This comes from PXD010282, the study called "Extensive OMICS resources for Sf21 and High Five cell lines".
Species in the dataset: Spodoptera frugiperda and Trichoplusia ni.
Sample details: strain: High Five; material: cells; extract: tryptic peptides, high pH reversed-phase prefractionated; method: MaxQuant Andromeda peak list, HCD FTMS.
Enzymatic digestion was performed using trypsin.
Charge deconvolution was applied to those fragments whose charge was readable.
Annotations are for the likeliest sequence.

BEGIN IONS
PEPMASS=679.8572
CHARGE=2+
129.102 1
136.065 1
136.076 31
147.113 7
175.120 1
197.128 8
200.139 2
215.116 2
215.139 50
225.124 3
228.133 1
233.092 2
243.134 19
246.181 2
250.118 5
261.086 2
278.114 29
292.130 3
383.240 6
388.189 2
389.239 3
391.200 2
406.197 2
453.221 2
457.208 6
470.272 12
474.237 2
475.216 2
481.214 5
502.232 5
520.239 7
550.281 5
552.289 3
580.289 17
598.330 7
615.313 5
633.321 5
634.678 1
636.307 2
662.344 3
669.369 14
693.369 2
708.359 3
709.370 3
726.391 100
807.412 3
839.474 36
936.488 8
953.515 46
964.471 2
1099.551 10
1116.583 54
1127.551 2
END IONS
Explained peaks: y1 +K at 147.113; y2 +V at 246.181; y3 +H at 383.240; y4 +S at 470.272; y5 +Q at 598.330; y6 +A at 669.369; y7 +G at 726.391; y8 +L at 839.474; y9 +N at 953.515; y10 +Y at 1116.583; b2 +EI at 243.134; b3 +Y at 406.197; b4 +N at 520.239; b5 +L at 633.321; y1-H2O at 129.102; y9-NH3 at 936.488; y10-NH3 at 1099.551; y10-NH3^2 at 550.281; b2-H2O at 225.124; b3-H2O at 388.189; b4-H2O at 502.232; b5-H2O at 615.313; a2 at 215.139; int(NL-CO) at 200.139; int(NL) at 228.133; int(YN-CO) at 250.118; int(YN) at 278.114; int(IYN) at 391.200; imm. Y at 136.076
ID: EIYNLGAQSHVK (99%)
Modified residues: none; Monoisotopic mass: 1357.6990 Da; Error: +0.6 ppm; Explained intensity: 86%; Bonds covered: 10 of 11; Neutral mass: 1357.700 Da